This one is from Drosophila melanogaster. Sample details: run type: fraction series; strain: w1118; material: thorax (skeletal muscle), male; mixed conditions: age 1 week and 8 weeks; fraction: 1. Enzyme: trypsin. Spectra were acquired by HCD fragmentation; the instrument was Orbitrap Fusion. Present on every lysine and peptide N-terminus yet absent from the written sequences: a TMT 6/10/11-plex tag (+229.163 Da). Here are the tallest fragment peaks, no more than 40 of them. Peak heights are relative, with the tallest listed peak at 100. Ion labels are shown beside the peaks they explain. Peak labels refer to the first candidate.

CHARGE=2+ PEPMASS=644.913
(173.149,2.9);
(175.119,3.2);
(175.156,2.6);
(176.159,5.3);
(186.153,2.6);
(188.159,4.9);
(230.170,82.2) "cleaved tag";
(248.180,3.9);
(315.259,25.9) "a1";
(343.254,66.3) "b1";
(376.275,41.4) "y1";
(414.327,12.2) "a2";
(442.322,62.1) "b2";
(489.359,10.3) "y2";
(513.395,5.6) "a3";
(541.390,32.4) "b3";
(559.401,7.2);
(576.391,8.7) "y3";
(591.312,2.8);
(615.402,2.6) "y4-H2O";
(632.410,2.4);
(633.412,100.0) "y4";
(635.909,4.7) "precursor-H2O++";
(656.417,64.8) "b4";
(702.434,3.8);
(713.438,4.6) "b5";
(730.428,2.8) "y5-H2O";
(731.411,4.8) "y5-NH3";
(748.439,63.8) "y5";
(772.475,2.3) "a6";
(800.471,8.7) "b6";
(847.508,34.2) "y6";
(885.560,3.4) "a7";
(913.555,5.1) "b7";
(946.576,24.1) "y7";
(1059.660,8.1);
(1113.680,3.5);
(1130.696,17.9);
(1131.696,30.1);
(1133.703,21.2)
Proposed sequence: LVVDGSIK, 99%
Modifications: only the fixed ones
Molecular formula: C53[13C]8H107N11[15N]2O16
Bond coverage: 7 of 7
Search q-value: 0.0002
Measured neutral mass: 1287.811 Da